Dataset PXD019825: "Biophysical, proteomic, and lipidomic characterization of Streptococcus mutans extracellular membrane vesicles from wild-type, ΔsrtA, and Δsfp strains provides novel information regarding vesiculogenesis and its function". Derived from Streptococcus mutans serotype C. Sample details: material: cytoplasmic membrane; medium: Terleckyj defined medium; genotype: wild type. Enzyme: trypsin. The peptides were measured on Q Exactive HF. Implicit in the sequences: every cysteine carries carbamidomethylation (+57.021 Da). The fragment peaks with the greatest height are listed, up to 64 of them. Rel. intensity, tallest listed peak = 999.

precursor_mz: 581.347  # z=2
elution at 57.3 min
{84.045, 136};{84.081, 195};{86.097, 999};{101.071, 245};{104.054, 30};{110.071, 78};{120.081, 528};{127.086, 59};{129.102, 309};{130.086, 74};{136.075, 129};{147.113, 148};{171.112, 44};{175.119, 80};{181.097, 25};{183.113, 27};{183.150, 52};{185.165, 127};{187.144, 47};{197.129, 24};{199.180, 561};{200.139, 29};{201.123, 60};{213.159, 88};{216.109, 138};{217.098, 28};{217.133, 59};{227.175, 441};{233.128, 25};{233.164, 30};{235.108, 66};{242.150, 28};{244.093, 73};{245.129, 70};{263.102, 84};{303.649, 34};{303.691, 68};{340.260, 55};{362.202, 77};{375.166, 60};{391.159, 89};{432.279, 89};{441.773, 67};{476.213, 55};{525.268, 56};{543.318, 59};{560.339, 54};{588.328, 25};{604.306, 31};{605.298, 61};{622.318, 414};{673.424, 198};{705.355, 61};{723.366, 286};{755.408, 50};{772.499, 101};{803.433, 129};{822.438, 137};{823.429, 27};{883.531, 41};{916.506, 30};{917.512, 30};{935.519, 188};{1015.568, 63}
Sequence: LIIVTPYNTK
Confidence in the match: 99%
Alternatives: nothing close
Molecular formula: C55H92N12O15 | Calculated mass: 1160.6805 Da | Matched intensity: 61% | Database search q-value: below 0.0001 | Protein match: Acetyltransferase (IGS65_007985, A0AAX1K1P1) | Protein positions: 509-518 | Protein's organism: Streptococcus mutans | Precursor neutral mass: 1160.679 Da | Order not fixed by the main ion series: N8-T9
Fragment assignments:
- Imm-K-17, 84.081
- Imm-L/I, 86.097
- y1-18, 129.102
- y1-17, 130.086
- Imm-Y, 136.075
- y1, 147.113
- int. VT-18, 183.113
- int. IV-28, 185.165
- a2, 199.180
- int. VT, 201.123
- int. IV, 213.159
- b2, 227.175
- b3, 340.260
- y3, 362.202
- int. PYN, 375.166
- int. TPYN, 476.213
- y4, 525.268
- y5-18, 604.306
- y5-17, 605.298
- y5, 622.318
- y6-18, 705.355
- y6, 723.366
- y7, 822.438
- y8-18, 917.512
- y8, 935.519
- b9, 1015.568
Another precursor seems to contribute: FDQVLQTALK (2+), giving b2 263.102, b3 391.159, y4 432.279, y5 560.339, y6 673.424